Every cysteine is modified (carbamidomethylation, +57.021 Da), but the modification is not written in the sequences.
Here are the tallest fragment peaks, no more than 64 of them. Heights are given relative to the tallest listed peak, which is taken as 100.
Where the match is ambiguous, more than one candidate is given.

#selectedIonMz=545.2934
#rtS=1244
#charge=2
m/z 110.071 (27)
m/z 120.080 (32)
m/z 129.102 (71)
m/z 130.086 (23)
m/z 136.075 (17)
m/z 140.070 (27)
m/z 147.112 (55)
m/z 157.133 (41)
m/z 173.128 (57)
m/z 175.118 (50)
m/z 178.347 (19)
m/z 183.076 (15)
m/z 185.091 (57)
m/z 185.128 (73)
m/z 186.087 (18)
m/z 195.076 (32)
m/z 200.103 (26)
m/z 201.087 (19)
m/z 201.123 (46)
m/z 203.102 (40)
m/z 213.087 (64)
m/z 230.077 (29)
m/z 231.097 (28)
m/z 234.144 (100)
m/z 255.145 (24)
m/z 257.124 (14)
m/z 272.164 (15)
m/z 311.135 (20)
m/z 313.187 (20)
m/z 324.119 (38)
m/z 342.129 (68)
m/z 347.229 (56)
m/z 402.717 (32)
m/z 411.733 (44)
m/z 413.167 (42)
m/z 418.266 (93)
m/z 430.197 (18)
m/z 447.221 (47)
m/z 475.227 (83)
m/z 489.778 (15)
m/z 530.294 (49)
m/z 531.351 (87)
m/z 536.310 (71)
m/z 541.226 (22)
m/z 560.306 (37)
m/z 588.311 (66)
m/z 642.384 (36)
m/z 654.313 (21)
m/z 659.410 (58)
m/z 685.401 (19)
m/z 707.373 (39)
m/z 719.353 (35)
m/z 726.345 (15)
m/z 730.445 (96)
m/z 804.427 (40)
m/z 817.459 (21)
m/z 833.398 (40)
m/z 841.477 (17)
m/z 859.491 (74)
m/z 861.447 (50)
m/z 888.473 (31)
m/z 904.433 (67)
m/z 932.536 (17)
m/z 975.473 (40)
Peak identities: 147.112 [y1] | 234.144 [y2] | 347.229 [y3] | 418.266 [y4] | 531.351 [y5] | 659.410 [y6] | 730.445 [y7] | 859.491 [y8] | 231.097 [b2] | 129.102 [y1-H2O] | 130.086 [y1-NH3] | 642.384 [y6-NH3] | 841.477 [y8-H2O] | 213.087 [b2-H2O] | 342.129 [b3-H2O] | 413.167 [b4-H2O] | 541.226 [b5-H2O] | 654.313 [b6-H2O] | 203.102 [a2] | 313.187 [internal-AQL] | 430.197 [internal-TEAQ]
Potential peptides:
1. ETEAQLALSK [confident, 99%]
PTMs: none | Elemental formula: C46H80N12O18 | Precursor mass error: +0.8 ppm | Explained intensity: 41% | Cleavages seen: 8 of 9 | Observed mass: 1088.572 Da | Order not shown by the fragments: E1-T2
Further peaks fit a co-eluting peptide: DNGPFINGEK (2+, m/z 545.76): 230.077 [b2] | 447.221 [y4] | 560.306 [y5] | 707.373 [y6] | 804.427 [y7] | 861.447 [y8]

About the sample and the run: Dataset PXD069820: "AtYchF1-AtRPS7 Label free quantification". The sample is from Arabidopsis thaliana. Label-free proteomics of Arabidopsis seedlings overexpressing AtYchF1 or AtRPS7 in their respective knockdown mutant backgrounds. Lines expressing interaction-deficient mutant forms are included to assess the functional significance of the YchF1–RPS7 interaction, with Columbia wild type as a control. Sample conditions: material: whole seedlings; time: 11 days old. Enzyme: trypsin. Mass spectrometer Orbitrap Fusion Lumos, fragmentation HCD.